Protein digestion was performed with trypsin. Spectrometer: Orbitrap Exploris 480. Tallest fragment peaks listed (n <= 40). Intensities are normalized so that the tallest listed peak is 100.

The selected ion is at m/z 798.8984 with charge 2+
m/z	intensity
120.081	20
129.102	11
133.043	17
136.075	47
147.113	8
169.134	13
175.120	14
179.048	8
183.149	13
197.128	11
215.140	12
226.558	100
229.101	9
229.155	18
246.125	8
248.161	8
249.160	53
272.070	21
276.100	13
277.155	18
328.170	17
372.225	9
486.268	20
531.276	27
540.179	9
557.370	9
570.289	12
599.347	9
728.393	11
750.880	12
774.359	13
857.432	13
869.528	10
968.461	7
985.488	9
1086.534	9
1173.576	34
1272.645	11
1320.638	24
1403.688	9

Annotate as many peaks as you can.
147.113 y(1) +K; 372.225 y(4) +PGA; 486.268 y(6) +GG; 599.347 y(7) +I; 728.393 y(8) +E; 857.432 y(9) +E; 985.488 y(10) +Q; 1086.534 y(11) +T; 1173.576 y(12) +S; 1320.638 y(13) +F; 277.155 b(2) +YI; 129.102 y(1)-H2O; 968.461 y(10)-NH3; 249.160 a(2); 120.081 imm. F; 136.075 imm. Y

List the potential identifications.
YIFSTQEEIGGPGAK
Confidence in the match: high

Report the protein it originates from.
M42 family peptidase (CBS1_04255, A0ABX5QRF8), residues 203 to 217.

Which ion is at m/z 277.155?
m/z 277.155 = b(2); the first 2 residues (YI), charge 1+.

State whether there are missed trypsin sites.
Count: 0.

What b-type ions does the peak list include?
b2.